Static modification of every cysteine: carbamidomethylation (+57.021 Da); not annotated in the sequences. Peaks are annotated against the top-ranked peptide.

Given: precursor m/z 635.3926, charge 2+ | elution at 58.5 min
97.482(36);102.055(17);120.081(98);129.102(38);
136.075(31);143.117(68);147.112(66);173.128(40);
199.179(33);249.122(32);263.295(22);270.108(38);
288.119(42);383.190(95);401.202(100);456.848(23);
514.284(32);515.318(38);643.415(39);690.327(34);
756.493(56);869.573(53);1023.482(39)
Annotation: 147.112 = y1 +K, 515.318 = y5, 643.415 = y6 +K, 756.493 = y7 +I, 869.573 = y8 +I, 288.119 = b3 +[+42.0106]-SGT, 401.202 = b4 +L, 514.284 = b5 +I, 129.102 = y1-H2O, 270.108 = b3-H2O, 383.190 = b4-H2O, 102.055 = a1
Suggested sequence: [+42.0106]-SGTLIIKPLSAK
Posterior probability: 50%
Competing matches: [+42.0106]-SGTLLIKPLSAK (50%)
Neutral mass: 1268.771 Da

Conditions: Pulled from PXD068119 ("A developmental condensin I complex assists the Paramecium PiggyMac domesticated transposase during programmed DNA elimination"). Organism(s): Paramecium tetraurelia. The enzyme used for digestion was trypsin. Acquisition was done on timsTOF Pro 2.